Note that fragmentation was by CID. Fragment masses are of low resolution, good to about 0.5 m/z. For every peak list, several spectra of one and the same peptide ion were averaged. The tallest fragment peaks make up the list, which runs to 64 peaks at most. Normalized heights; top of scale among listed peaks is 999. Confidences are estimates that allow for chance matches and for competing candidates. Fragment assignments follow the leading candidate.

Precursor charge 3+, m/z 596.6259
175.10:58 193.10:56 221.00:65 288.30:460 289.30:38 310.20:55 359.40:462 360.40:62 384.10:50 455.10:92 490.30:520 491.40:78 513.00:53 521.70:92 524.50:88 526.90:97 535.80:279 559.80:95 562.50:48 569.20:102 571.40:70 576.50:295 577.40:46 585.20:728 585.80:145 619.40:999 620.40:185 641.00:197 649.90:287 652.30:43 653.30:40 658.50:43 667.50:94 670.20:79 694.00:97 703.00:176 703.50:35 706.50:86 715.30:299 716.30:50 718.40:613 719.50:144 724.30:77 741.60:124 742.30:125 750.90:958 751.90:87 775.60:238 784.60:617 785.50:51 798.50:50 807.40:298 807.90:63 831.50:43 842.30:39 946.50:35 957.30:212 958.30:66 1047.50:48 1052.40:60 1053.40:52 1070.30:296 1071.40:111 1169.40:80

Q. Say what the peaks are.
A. 175.10 is y(1), 288.30 is y(2), 359.40 is y(3), 490.30 is y(4), 619.40 is y(5), 310.20 is y(5)^2, 718.40 is y(6), 831.50 is y(7), 946.50 is y(8), 1047.50 is y(9), 524.50 is y(9)^2, 559.80 is y(10)^2, 667.50 is y(12)^2, 703.00 is y(13)^2, 784.60 is y(14)^2, 221.00 is b(2), 384.10 is b(3), 455.10 is b(4), 569.20 is b(5), 670.20 is b(6), 842.30 is b(8), 957.30 is b(9), 1070.30 is b(10), 535.80 is b(10)^2, 1169.40 is b(11), 585.20 is b(11)^2, 649.90 is b(12)^2, 715.30 is b(13)^2, 750.90 is b(14)^2, 807.40 is b(15)^2, 658.50 is y(12)-H2O^2, 694.00 is y(13)-H2O^2, 775.60 is y(14)-H2O^2, 652.30 is b(6)-H2O, 724.30 is b(7)-NH3, 1052.40 is b(10)-H2O, 526.90 is b(10)-H2O^2, 576.50 is b(11)-H2O^2, 641.00 is b(12)-H2O^2, 706.50 is b(13)-H2O^2, 798.50 is b(15)-H2O^2, 193.10 is a(2), 360.40 is y(3)+i, 491.40 is y(4)+i, 620.40 is y(5)+i, 719.50 is y(6)+i, 958.30 is b(9)+i, 1071.40 is b(10)+i

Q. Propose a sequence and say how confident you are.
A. GYYANTATDIVEMALR
Confidence in the match: almost certain